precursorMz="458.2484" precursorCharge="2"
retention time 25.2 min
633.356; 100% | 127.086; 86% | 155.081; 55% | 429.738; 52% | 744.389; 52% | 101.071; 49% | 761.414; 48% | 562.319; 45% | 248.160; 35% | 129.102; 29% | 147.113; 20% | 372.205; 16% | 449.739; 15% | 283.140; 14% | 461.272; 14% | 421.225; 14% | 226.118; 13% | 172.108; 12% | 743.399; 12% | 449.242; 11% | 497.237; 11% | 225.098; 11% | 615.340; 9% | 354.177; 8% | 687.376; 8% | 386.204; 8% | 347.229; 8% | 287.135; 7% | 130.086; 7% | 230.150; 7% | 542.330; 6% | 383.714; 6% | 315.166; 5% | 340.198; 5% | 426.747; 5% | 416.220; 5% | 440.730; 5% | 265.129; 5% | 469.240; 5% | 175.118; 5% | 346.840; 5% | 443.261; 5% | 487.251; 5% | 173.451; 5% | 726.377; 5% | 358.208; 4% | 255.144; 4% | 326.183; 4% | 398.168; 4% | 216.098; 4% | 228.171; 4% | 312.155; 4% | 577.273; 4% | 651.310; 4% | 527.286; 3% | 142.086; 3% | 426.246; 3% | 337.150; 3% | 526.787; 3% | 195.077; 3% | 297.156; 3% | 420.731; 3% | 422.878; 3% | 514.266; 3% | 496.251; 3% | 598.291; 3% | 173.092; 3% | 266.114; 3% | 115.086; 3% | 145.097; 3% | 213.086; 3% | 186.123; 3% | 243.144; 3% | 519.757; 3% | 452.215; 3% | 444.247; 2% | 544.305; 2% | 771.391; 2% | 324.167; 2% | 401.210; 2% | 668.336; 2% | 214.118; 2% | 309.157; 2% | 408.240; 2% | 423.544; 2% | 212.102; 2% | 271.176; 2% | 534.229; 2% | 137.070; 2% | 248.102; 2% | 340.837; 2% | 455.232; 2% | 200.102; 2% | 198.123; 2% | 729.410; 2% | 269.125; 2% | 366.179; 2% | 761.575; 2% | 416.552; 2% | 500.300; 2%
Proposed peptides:
1) GPQATNVTK (high)
Modified residues: none
Calculated monoisotopic mass: 914.4821 Da
Error: +0.1 ppm
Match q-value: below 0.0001
Taxon: [Clostridium] asparagiforme
Precursor neutral mass: 914.482 Da
Order not shown by the fragments: none
Marked peaks:
101.071: immonium Q
127.086: a2
129.102: y1-H2O
130.086: y1-NH3
137.070: b2-H2O
145.097: internal AT-CO
147.113: y1
155.081: b2
172.108: internal QA-CO
173.092: internal AT
186.123: internal NV-CO
198.123: internal PQ-CO
200.102: internal QA
214.118: internal NV
216.098: internal TN
226.118: internal PQ
230.150: y2-H2O
248.160: y2
255.144: a3
265.129: b3-H2O
266.114: b3-NH3
269.125: internal ATN-H2O
283.140: b3
287.135: internal ATN
297.156: internal PQA
315.166: internal TNV
326.183: a4
337.150: b4-NH3
347.229: y3
354.177: b4
372.205: y7-H2O^2
386.204: internal ATNV
420.731: y8-H2O^2
421.225: y8-NH3^2
429.738: y8^2
443.261: y4-H2O
444.247: y4-NH3
449.242: precursor-H2O^2
449.739: precursor-NH3^2
461.272: y4
544.305: y5-H2O
562.319: y5
615.340: y6-H2O
633.356: y6
651.310: b7-NH3
668.336: b7
743.399: y7-H2O
744.389: y7-NH3
761.414: y7

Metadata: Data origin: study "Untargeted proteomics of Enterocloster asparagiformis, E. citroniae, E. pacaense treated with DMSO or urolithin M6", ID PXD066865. Anaerobic cultures treated 4 h with 50 µM urolithin M6 or DMSO; cells pelleted, PBS-washed, sonicated in Tris/NaCl lysis buffer with protease inhibitors; soluble proteins analysed by untargeted LC-MS/MS on an Orbitrap Fusion. The sample: material: cell lysate; treatment: vehicle (DMSO); time: 4 h. Digested with trypsin. MS instrument: Orbitrap Fusion.